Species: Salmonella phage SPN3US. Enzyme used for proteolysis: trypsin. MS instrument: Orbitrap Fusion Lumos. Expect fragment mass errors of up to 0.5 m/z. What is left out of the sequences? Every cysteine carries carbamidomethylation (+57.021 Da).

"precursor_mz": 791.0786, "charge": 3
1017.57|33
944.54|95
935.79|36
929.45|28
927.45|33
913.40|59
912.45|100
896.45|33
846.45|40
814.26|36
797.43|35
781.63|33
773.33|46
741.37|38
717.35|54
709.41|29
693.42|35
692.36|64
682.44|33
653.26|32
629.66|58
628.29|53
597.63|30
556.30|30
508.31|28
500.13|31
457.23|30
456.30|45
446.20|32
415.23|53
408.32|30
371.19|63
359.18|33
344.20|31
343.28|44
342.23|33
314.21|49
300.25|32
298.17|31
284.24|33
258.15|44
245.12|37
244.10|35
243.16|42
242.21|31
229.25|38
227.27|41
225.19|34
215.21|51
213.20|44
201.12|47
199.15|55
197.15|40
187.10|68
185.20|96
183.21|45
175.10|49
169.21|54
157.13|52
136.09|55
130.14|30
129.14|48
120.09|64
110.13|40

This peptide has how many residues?
The peptide is 21 residues long.

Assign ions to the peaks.
110.13 = immonium H; 120.09 = immonium F; 157.13 = a2 or y1-H2O; 175.10 = y1; 185.20 = b2; 314.21 = b3; 371.19 = b4; 508.31 = y8-H2O(2+); 682.44 = y5; 773.33 = y13(2+); 797.43 = y6; 846.45 = y14(2+); 896.45 = y7; 944.54 = y16(2+)

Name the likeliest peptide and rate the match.
IAEGLPVM[Oxidation]ALNVNHVDVNFFR, probability 99%

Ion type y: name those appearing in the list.
y1, y5, y6, y7, y13, y14 and y16.

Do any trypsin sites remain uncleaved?
Missed cleavages: none.